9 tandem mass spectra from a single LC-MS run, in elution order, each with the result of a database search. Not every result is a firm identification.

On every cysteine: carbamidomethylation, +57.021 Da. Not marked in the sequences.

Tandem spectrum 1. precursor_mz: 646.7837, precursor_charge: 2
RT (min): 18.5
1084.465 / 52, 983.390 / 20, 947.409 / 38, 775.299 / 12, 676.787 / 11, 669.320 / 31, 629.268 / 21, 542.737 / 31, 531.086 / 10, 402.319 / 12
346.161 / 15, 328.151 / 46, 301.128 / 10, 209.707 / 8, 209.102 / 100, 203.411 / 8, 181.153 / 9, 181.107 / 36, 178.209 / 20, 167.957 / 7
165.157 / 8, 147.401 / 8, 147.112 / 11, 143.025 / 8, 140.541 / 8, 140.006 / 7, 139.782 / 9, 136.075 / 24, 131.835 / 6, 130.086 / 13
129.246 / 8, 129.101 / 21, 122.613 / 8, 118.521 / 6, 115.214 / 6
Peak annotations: 147.112 (y1) | 669.320 (y6) | 947.409 (y8) | 1084.465 (y9) | 542.737 (y9 2+) | 209.102 (b2) | 346.161 (b3) | 983.390 (b9) | 129.101 (y1-H2O) | 130.086 (y1-NH3) | 328.151 (b3-H2O) | 181.107 (a2) | 301.128 (internal HY) | 136.075 (imm Y)
Putative IDs:
  HAHYDGSTNYK [confident]
Mods: none; Chemical formula: C56H77N17O19; Explained intensity: 69%; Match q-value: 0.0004; Protein match: High-affinity nickel-transporter (Fjoh_3913, A5FCZ5)

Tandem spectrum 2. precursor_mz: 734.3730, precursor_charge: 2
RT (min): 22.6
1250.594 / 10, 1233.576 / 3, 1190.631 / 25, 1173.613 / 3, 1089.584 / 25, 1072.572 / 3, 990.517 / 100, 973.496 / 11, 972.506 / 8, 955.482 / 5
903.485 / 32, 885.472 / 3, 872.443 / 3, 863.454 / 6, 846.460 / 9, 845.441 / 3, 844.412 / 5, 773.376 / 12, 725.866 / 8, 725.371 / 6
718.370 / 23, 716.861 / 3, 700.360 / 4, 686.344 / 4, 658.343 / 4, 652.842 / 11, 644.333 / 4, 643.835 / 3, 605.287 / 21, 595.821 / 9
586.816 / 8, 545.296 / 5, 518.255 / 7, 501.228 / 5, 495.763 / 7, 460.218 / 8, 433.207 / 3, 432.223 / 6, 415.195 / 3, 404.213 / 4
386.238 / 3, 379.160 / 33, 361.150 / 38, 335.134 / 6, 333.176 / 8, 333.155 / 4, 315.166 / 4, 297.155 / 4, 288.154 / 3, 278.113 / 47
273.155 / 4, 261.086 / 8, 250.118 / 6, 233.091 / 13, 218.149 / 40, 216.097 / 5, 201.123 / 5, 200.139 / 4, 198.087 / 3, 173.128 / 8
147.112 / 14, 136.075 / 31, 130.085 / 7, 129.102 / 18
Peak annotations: 147.112 (y1) | 218.149 (y2) | 333.176 (y3) | 404.213 (y4) | 518.255 (y5) | 605.287 (y6) | 718.370 (y7) | 846.460 (y8) | 903.485 (y9) | 990.517 (y10) | 495.763 (y10 2+) | 1089.584 (y11) | 545.296 (y11 2+) | 1190.631 (y12) | 595.821 (y12 2+) | 652.842 (y13 2+) | 278.113 (b2) | 379.160 (b3) | 863.454 (b8) | 1250.594 (b12) | 129.102 (y1-H2O) | 130.085 (y1-NH3) | 200.139 (y2-H2O) | 201.123 (y2-NH3) | 315.166 (y3-H2O) | 501.228 (y5-NH3) | 700.360 (y7-H2O) | 885.472 (y9-H2O) | 972.506 (y10-H2O) | 973.496 (y10-NH3) | 1173.613 (y12-NH3) | 586.816 (y12-H2O 2+) | 643.835 (y13-H2O 2+) | 644.333 (y13-NH3 2+) | 261.086 (b2-NH3) | 361.150 (b3-H2O) | 460.218 (b4-H2O) | 845.441 (b8-H2O) | 1233.576 (b12-NH3) | 250.118 (a2) | 725.371 (p-H2O 2+) | 725.866 (p-NH3 2+) | 198.087 (internal NT-H2O) | 216.097 (internal NT) | 273.155 (internal SGK) | 288.154 (internal TVS) | 386.238 (internal SGKL) | 136.075 (imm Y)
Putative IDs:
  YNTVSGKLSNADAK [confident]
Mods: none; Chemical formula: C62H102N18O23; Explained intensity: 88%; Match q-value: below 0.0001; Protein match: Porin (Fjoh_1779, A5FJ03)

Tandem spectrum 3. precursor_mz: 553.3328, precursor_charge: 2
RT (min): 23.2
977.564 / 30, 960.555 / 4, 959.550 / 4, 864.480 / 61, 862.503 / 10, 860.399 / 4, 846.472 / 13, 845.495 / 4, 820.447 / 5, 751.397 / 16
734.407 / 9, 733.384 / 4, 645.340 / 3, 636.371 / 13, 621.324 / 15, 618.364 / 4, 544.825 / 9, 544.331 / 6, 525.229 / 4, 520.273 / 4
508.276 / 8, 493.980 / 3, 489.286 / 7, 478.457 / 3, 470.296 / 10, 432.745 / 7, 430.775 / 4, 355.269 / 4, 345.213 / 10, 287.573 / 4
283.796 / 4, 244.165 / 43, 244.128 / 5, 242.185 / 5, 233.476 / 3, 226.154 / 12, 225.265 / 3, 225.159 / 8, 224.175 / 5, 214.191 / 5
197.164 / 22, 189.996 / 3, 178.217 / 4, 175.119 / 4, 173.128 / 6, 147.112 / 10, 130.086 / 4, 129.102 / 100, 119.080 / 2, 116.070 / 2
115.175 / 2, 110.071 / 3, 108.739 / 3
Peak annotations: 147.112 (y1) | 244.165 (y2) | 345.213 (y3) | 508.276 (y4) | 636.371 (y5) | 751.397 (y6) | 864.480 (y7) | 432.745 (y7 2+) | 977.564 (y8) | 489.286 (y8 2+) | 242.185 (b2) | 355.269 (b3) | 470.296 (b4) | 862.503 (b7) | 959.550 (b8) | 129.102 (y1-H2O) | 130.086 (y1-NH3) | 226.154 (y2-H2O) | 618.364 (y5-H2O) | 733.384 (y6-H2O) | 846.472 (y7-H2O) | 224.175 (b2-H2O) | 225.159 (b2-NH3) | 214.191 (a2) | 544.331 (p-H2O 2+) | 544.825 (p-NH3 2+) | 244.128 (internal DK) | 520.273 (internal LDKY) | 960.555 (b8 M+1)
Putative IDs:
  KILDKYTPK [confident]
Mods: none; Chemical formula: C52H88N12O14; Explained intensity: 78%; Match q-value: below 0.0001; Protein match: Phosphoribosylformylglycinamidine cyclo-ligase (Fjoh_2353, A5FHD4)

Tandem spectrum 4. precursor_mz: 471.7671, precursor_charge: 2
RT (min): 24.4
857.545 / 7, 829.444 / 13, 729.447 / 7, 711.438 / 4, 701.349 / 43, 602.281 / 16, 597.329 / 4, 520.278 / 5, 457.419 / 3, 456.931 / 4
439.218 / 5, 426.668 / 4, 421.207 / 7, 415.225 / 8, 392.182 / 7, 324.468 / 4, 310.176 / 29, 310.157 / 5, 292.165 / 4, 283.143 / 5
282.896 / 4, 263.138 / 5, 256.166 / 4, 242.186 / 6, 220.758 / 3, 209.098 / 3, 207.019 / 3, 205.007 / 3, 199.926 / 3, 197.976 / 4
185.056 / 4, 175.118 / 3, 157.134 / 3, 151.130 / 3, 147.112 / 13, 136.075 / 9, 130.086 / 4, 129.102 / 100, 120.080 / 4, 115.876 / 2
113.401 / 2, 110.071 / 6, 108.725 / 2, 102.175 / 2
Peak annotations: 147.112 (y1) | 310.176 (y2) | 439.218 (y3) | 602.281 (y4) | 701.349 (y5) | 829.444 (y6) | 415.225 (y6 2+) | 242.186 (b2) | 129.102 (y1-H2O) | 130.086 (y1-NH3) | 292.165 (y2-H2O) | 421.207 (y3-H2O) | 263.138 (internal VY) | 392.182 (internal VYE) | 520.278 (internal KVYE) | 136.075 (imm Y)
Putative IDs:
  IKVYEYK [confident]
Mods: none; Chemical formula: C46H71N9O12; Explained intensity: 72%; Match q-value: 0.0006; Protein match: Uncharacterized protein (Fjoh_2287, A5FHJ8)

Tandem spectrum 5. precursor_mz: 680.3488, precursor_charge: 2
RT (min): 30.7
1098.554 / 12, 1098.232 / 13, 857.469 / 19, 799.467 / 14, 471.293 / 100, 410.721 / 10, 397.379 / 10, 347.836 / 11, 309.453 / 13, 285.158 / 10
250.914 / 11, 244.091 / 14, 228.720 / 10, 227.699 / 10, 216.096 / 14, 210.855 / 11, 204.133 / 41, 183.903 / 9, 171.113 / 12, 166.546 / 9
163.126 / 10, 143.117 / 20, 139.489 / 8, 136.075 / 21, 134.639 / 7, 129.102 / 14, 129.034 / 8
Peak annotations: 204.133 (y2) | 471.293 (y5) | 799.467 (y8) | 171.113 (b2) | 285.158 (b3) | 129.102 (y1-H2O) | 143.117 (a2) | 216.096 (internal SQ) | 244.091 (internal NE)
Putative IDs:
  AVNEM(+15.99)SQLPGIGK [fairly confident]
Mods: oxidation on M5; Chemical formula: C57H98N16O20S; Explained intensity: 54%; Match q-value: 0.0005; Protein match: Recombination protein RecR (recR, A5FN24)

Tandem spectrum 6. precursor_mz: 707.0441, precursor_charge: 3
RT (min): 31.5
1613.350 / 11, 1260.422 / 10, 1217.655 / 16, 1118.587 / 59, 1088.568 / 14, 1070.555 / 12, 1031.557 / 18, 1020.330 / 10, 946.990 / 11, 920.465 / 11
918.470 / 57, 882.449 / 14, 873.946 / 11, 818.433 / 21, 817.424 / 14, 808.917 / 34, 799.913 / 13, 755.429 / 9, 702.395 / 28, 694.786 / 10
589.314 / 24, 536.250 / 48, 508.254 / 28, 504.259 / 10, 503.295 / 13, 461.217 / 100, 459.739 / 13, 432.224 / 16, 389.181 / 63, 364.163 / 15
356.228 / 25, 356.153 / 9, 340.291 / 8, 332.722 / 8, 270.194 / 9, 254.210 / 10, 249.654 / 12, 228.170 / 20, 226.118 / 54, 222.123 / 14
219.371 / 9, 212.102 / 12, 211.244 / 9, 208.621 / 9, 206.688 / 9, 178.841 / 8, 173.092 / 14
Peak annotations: 364.163 (y3) | 461.217 (y4) | 589.314 (y5) | 702.395 (y6) | 817.424 (y7) | 918.470 (y8) | 459.739 (y8 2+) | 1031.557 (y9) | 1118.587 (y10) | 1217.655 (y11) | 808.917 (y15 2+) | 882.449 (y16 2+) | 228.170 (b2) | 356.228 (b3) | 503.295 (b4) | 1088.568 (b10) | 799.913 (y15-H2O 2+) | 873.946 (y16-NH3 2+) | 1070.555 (b10-H2O) | 212.102 (internal PN)
Putative IDs:
  VKQFPNSTVSITDIKPCGK [confident]
Mods: only the fixed ones; Chemical formula: C93H155N25O29S; Explained intensity: 54%; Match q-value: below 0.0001; Protein match: Lipid/polyisoprenoid-binding YceI-like domain-containing protein (Fjoh_1778, A5FJ15)

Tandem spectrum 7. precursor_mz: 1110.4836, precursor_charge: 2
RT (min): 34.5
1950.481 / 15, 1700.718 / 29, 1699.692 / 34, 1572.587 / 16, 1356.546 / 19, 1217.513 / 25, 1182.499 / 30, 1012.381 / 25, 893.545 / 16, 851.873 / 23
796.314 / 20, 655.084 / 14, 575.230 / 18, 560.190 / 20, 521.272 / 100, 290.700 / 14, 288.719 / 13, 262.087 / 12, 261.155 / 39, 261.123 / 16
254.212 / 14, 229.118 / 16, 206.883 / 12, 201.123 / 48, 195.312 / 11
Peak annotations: 261.155 (y2) | 521.272 (y4) | 1217.513 (y9) | 229.118 (b2) | 575.230 (b6) | 1699.692 (b15) | 201.123 (a2) | 261.123 (internal PY) | 560.190 (internal CHFD)
Putative IDs:
  DISSDGISEVHCHFDPYNK [fairly confident]
Mods: only the fixed ones; Chemical formula: C95H138N26O34S; Explained intensity: 53%; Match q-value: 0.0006; Protein match: Efflux transporter, RND family, MFP subunit (Fjoh_4463, A5FBF0)

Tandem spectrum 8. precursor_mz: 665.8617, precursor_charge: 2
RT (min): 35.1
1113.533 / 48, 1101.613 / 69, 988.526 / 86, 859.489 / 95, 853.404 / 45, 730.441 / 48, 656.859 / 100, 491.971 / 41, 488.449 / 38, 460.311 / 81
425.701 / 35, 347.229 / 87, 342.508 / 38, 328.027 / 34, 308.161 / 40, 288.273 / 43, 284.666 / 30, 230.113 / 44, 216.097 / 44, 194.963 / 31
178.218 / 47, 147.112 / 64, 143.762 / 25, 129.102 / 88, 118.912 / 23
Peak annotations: 147.112 (y1) | 347.229 (y3) | 460.311 (y4) | 730.441 (y7) | 859.489 (y8) | 988.526 (y9) | 1101.613 (y10) | 230.113 (b2) | 129.102 (y1-H2O) | 853.404 (b8-H2O) | 656.859 (p-H2O 2+)
Putative IDs:
  QTLEENGVISLK [confident]
Mods: none; Chemical formula: C57H99N15O21; Explained intensity: 61%; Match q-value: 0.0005; Protein match: Sporulation domain protein (Fjoh_0996, A5FL94)

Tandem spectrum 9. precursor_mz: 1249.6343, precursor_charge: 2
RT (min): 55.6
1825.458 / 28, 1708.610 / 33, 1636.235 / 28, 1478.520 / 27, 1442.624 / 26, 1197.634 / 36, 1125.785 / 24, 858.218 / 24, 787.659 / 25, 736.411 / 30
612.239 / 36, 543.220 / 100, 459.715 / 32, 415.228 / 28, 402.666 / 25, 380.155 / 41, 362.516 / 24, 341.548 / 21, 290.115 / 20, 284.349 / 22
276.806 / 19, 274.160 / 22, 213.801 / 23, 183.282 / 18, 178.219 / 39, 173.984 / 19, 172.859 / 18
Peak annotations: 415.228 (y5) | 736.411 (y8) | 1197.634 (y12) | 380.155 (b4) | 543.220 (b5) | 612.239 (b6-H2O)
Putative IDs:
  (-17.03)-QPGNYSISSLATVYNALHLAGGPGK [tentative]

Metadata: Material from Flavobacterium johnsoniae UW101 was analysed. Experimental condition: strain: UW101; extract: SDS-PAGE gel bands, trypsin digest. The enzyme used for digestion was trypsin. For these measurements the instrument was Orbitrap Fusion Lumos.